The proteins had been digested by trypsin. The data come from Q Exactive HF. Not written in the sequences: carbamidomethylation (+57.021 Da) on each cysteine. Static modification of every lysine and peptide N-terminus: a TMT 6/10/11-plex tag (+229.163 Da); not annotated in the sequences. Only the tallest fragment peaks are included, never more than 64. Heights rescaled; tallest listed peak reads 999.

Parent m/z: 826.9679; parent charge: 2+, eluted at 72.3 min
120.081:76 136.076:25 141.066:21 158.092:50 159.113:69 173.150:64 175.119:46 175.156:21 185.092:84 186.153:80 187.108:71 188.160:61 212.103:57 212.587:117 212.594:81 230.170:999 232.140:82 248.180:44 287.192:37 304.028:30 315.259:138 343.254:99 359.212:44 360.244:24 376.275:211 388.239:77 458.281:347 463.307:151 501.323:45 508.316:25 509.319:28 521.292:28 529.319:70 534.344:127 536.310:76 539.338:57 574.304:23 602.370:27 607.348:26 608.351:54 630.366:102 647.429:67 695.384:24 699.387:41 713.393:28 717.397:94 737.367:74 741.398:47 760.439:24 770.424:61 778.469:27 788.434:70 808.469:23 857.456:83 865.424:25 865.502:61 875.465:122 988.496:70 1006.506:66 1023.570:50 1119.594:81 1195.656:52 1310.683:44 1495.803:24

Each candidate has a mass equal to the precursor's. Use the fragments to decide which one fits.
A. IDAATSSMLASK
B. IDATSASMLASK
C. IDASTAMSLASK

Which one? B, IDATSASMLASK.

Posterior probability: 99%
Explained peaks: 230.170 tag ion, 315.259 a1, 343.254 b1, 376.275 y1, 458.281 b2, 463.307 y2, 501.323 a3, 529.319 b3, 534.344 y3, 602.370 a4, 630.366 b4, 647.429 y4, 699.387 b5-H2O, 717.397 b5, 760.439 a6, 770.424 b6-H2O, 778.469 y5, 788.434 b6, 857.456 b7-H2O, 865.502 y6, 875.465 b7, 988.496 b8-H2O, 1006.506 b8, 1023.570 y8, 1119.594 b9, 1195.656 y10, 1310.683 y11